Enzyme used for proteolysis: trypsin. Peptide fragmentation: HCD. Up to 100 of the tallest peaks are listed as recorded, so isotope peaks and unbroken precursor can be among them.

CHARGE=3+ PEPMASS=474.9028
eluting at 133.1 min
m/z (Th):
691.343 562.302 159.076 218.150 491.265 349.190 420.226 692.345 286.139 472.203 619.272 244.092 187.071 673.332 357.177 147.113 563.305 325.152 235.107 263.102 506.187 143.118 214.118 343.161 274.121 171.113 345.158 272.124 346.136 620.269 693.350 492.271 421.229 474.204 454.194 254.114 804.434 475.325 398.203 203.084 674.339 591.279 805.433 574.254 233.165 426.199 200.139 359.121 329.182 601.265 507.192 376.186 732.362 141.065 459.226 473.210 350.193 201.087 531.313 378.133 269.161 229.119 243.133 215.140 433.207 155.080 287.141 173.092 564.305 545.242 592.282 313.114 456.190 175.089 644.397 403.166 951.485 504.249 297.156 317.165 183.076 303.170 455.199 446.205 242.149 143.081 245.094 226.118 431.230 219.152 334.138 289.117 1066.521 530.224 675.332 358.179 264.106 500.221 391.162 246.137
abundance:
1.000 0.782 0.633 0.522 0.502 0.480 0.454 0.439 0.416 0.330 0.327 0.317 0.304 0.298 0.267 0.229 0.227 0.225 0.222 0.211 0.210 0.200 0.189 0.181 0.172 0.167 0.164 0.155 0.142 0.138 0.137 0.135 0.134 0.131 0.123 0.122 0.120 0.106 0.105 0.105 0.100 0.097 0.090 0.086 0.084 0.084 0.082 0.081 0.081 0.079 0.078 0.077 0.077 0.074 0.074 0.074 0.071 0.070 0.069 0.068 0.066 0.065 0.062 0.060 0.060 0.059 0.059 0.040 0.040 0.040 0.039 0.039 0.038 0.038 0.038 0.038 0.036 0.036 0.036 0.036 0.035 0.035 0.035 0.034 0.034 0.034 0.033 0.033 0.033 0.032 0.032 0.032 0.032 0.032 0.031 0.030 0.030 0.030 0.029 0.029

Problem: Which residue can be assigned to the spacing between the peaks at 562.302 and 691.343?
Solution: Spacing 129.041 -> glutamate (E), residue mass 129.043.

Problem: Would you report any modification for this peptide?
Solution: No, nothing to report.

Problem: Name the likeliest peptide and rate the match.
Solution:
* DAGLDFIEAAAMAK (almost certain)

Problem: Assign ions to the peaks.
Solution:
691.343 y7
562.302 y6
159.076 a2
218.150 y2
491.265 y5
349.190 y3
420.226 y4
692.345 y7 iso1
286.139 int(GLD)
472.203 b5
619.272 b6
244.092 b3
187.071 b2
673.332 y7-H2O
357.177 b4
147.113 y1
563.305 y6 iso1
235.107 int(DF-CO)
263.102 int(DF)
143.118 int(GL-CO)
214.118 int(AAA)
343.161 int(EAAA)
274.121 int(AAM)
171.113 int(GL)
345.158 int(AAAM)
272.124 int(EAA)
693.350 y7 iso2
492.271 y5 iso1
421.229 y4 iso1
454.194 b5-H2O
254.114 int(EAA-H2O)
804.434 y8
203.084 int(AM)
674.339 y7-H2O iso1
591.279 a6
805.433 y8 iso1
200.139 y2-H2O
329.182 a4
601.265 b6-H2O
376.186 int(LDF)
732.362 b7
473.210 b5 iso1
350.193 y3 iso1
201.087 int(EA)
229.119 int(LD)
243.133 int(IE)
215.140 int(IE-CO)
433.207 int(GLDF)
287.141 int(GLD) iso1
173.092 int(EA-CO)
564.305 y6 iso2
592.282 a6 iso1
175.089 int(AM-CO)
183.076 int(EA-H2O)
455.199 b5-H2O iso1
242.149 int(AGL)
143.081 int(AA)
245.094 b3 iso1
219.152 y2 iso1
1066.521 y10
358.179 b4 iso1
264.106 int(DF) iso1
246.137 y5++

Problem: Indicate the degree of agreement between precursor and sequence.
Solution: The deviation from the calculated m/z of 474.9026 is +0.4 ppm.

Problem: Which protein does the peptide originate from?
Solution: Short/branched chain specific acyl-CoA dehydrogenase, mitochondrial (Bd1973, Q6MLN4, Bdellovibrio bacteriovorus), residues 315 to 328.

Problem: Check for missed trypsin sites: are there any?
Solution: Zero missed sites.